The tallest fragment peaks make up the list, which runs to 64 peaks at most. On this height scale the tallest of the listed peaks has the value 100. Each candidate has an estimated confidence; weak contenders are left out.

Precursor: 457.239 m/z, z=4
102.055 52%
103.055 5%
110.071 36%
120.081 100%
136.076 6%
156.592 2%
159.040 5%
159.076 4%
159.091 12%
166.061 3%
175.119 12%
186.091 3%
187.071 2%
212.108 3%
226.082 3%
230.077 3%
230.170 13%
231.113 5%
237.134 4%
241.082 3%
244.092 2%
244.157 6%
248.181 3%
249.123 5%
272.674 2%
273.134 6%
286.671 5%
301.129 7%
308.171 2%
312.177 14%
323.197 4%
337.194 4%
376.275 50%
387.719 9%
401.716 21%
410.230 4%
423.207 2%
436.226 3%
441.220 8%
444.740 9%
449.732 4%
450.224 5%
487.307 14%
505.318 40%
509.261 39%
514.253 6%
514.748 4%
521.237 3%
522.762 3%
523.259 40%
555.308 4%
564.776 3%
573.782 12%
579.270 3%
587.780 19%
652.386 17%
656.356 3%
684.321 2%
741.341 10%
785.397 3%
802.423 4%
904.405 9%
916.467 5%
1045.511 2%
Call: [+229.1629]-RGETENEEFEK[+229.1629] 99%
PTMs: a TMT 6/10/11-plex tag on the N-terminus and a TMT 6/10/11-plex tag on K11 | Backbone bonds with an ion: 8 of 10 | Source protein: Caldesmon 1 (Cald1, E9QA15) | Protein's organism: Mus musculus | Stretches of unproven order: R1-E3
Assignments:
mz,ion
120.081,imm. F
102.055,imm. E
376.275,y1
505.318,y2
523.259,b7^2
401.716,b5^2
587.780,b8^2
652.386,y3
487.307,y2-18
230.170,tag ion
244.157,y2-18^2
514.253,b7-18^2
450.224,b6-17^2
916.467,b6
286.671,b3^2
159.076,internal GE-28
449.732,b6-18^2
802.423,b5
555.308,b3-17
514.748,b7-17^2
337.194,b4^2
785.397,b5-17
579.270,b8-17^2
656.356,b4-17
226.082,internal EN-18
1045.511,b7
187.071,internal GE
244.092,internal EN

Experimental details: Organism: Mus musculus. Sample details: material: primary lung fibroblasts; tmt channels: control, hypoosmotic, hyperosmotic, low temperature, high temperature (duplicates) mixed in one run. The enzyme used for digestion was trypsin. Acquired on Q Exactive with HCD.